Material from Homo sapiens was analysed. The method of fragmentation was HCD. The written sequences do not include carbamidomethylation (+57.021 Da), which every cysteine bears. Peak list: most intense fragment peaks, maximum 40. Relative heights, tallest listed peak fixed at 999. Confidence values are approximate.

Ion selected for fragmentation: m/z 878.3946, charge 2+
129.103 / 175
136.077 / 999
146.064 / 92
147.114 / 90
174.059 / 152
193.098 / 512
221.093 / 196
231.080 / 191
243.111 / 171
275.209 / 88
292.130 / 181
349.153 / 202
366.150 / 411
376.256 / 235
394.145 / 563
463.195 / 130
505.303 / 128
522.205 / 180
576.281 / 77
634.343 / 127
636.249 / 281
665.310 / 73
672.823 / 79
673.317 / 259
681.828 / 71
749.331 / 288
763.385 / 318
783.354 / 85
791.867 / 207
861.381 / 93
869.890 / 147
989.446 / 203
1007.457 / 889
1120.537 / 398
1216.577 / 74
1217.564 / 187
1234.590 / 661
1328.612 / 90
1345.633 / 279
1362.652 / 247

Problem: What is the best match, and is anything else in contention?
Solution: (+42.01)-MGYQNIEDEEETKK
Confidence in the match: confident, 99%
Could also be: none in contention

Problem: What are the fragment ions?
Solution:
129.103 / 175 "y1-H2O"
136.077 / 999 "Imm-Y"
146.064 / 92 "a1"
147.114 / 90 "y1"
174.059 / 152 "b1"
193.098 / 512 "internal-GY-CO"
221.093 / 196 "internal-GY"
231.080 / 191 "b2"
243.111 / 171 "internal-QN"
275.209 / 88 "y2"
292.130 / 181 "internal-YQ"
349.153 / 202 "internal-GYQ"
366.150 / 411 "a3"
376.256 / 235 "y3"
394.145 / 563 "b3"
463.195 / 130 "internal-GYQN"
505.303 / 128 "y4"
522.205 / 180 "b4"
576.281 / 77 "?"
634.343 / 127 "y5"
636.249 / 281 "b5"
665.310 / 73 "?"
672.823 / 79 "y11-H2O²⁺"
673.317 / 259 "y11-NH3²⁺"
681.828 / 71 "y11²⁺"
749.331 / 288 "b6"
763.385 / 318 "y6"
783.354 / 85 "y13-NH3²⁺"
791.867 / 207 "y13²⁺"
861.381 / 93 "y7-NH3"
869.890 / 147 "precursor-NH3²⁺"
989.446 / 203 "y8-H2O"
1007.457 / 889 "y8"
1120.537 / 398 "y9"
1216.577 / 74 "y10-H2O"
1217.564 / 187 "y10-NH3"
1234.590 / 661 "y10"
1328.612 / 90 "?"
1345.633 / 279 "y11-NH3"
1362.652 / 247 "y11"